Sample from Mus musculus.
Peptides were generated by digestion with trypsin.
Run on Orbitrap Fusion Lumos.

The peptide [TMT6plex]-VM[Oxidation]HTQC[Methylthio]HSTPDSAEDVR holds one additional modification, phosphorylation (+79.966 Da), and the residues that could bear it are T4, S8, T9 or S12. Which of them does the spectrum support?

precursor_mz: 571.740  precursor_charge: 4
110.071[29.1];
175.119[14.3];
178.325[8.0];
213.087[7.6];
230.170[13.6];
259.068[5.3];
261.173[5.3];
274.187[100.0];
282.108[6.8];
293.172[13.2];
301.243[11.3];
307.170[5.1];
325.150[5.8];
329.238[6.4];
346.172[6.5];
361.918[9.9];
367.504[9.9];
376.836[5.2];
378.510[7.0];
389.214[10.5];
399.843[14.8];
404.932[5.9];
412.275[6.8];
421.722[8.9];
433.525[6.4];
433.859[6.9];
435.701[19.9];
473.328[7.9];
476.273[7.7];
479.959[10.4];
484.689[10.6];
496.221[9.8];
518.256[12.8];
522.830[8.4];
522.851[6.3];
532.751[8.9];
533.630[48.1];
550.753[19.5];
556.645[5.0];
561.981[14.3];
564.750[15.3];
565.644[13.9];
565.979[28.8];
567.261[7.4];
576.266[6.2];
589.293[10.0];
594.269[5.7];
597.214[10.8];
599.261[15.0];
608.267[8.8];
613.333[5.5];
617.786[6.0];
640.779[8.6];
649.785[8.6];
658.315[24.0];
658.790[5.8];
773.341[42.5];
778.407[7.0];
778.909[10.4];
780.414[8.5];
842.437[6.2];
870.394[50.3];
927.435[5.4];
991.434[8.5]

y8 2+ at 484.689 and b9 2+ at 658.790 can be matched with the modification on S12, but not with it on T9. Ion evidence (y8 2+ at 484.689, b8 2+ at 608.267 and b9 2+ at 658.790) fits S12, not S8. The fragment evidence, y8 2+ at 484.689, b6 2+ at 496.221 and b7 2+ at 564.750, agrees with S12 but not with T4. The residue carrying it is S12: [TMT6plex]-VM[Oxidation]HTQC[Methylthio]HSTPDS[Phospho]AEDVR.

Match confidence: near certain
Annotated peaks: 175.119 y1, 274.187 y2, 389.214 y3, 518.256 y4, 589.293 y5, 484.689 y8 2+, 329.238 b1, 476.273 b2, 613.333 b3, 307.170 b3 2+, 842.437 b5, 421.722 b5 2+, 991.434 b6, 496.221 b6 2+, 564.750 b7 2+, 376.836 b7 3+, 608.267 b8 2+, 658.790 b9 2+, 658.315 y6-H3PO4, 773.341 y7-H3PO4, 870.394 y8-H3PO4, 435.701 y8-H3PO4 2+, 412.275 b2-CH4SO, 927.435 b6-CH4SO, 599.261 b8-H2O 2+, 649.785 b9-H2O 2+, 301.243 a1, 213.087 int(PD), 110.071 imm. H, 230.170 whole tag